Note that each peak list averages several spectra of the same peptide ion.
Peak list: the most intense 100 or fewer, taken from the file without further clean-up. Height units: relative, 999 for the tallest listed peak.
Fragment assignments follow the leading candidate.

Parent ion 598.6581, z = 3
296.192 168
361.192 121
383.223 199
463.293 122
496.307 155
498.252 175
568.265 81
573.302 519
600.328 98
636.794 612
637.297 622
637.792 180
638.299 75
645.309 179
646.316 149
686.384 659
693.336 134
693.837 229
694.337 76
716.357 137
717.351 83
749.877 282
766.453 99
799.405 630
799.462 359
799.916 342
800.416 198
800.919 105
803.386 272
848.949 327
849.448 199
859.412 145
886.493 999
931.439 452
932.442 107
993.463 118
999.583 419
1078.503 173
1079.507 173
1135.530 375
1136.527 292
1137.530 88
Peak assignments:
296.192 b3
361.192 y2
463.293 int(VLIH)
498.252 y3
568.265 y10^2
636.794 y11^2
637.297 y11^2 13C
637.792 y11^2 13C2
638.299 y11^2 13C3
645.309 y4
646.316 y4 13C
693.336 y12^2
716.357 y5
717.351 y5 13C
749.877 y13^2
799.405 y14^2
799.916 y14^2 13C
800.416 y14^2 13C2
800.919 y14^2 13C3
803.386 y6
848.949 y15^2
849.448 y15^2 13C
931.439 y8
932.442 y8 13C
1078.503 y9
1079.507 y9 13C
1135.530 y10
1136.527 y10 13C
1137.530 y10 13C2
First choice: PVVLIHGFGASAFHWR
Estimated confidence: 0.99
Modified residues: none; Calculated monoisotopic mass: 1792.9525 Da; Intensity explained: 63%

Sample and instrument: Material from Zea mays was analysed. Which fragmentation method? CID.